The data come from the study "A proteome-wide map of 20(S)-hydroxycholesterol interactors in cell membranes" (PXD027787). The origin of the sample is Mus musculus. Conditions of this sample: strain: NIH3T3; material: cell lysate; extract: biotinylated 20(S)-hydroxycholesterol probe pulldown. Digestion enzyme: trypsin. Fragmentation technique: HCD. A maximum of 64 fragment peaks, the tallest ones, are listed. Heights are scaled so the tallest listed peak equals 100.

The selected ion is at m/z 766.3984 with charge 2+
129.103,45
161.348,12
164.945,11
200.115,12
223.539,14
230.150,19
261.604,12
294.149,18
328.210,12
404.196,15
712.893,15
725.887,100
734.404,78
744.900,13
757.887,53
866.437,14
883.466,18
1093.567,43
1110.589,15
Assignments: [(294.149, "y2+"), (200.115, "b1+"), (328.210, "b2+"), (883.466, "b7+"), (1110.589, "b9+"), (129.103, "y1-H2O+"), (230.150, "y2-CH4SO+"), (404.196, "y3-H2O+"), (866.437, "b7-NH3+"), (1093.567, "b9-NH3+"), (734.404, "precursor-CH4SO++"), (757.887, "precursor-NH3++")]
Top hit: (+43.01)-RKPDTIEVQQM(+15.99)K [low, 40%]